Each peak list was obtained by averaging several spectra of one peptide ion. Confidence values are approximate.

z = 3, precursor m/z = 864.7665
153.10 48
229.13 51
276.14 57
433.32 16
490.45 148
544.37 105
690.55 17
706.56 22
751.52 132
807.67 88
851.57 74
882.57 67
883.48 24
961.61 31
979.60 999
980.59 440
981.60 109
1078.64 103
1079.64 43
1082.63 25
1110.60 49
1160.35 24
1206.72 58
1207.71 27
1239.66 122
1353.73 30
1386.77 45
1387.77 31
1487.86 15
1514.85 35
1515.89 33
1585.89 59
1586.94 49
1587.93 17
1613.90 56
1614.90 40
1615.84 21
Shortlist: {"SWNRPPIQMEFQVPMFTASGLR": "99%"}
PTMs: none
Chemical formula: C117H178N32O31S2
Monoisotopic mass: 2591.2777 Da
Bonds covered: 9 of 21
Peaks accounted for:
* 490.45 = b8(2+) or y9(2+)
* 544.37 = b4
* 751.52 = y7
* 807.67 = y14(2+) or b13(2+)
* 851.57 = b7
* 882.57 = y8
* 883.48 = y8 iso1
* 979.60 = y9 or b8
* 1078.64 = y10
* 1079.64 = y10 iso1
* 1082.63 = a9
* 1110.60 = b9
* 1160.35 = y20(2+)
* 1206.72 = y11
* 1207.71 = y11 iso1
* 1239.66 = b10
* 1353.73 = y12
* 1386.77 = b11
* 1387.77 = b11 iso1
* 1514.85 = b12
* 1515.89 = b12 iso1

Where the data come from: The sample was obtained from Zea mays. Fragmentation technique: HCD. Fragment masses are of low resolution, good to about 0.5 m/z.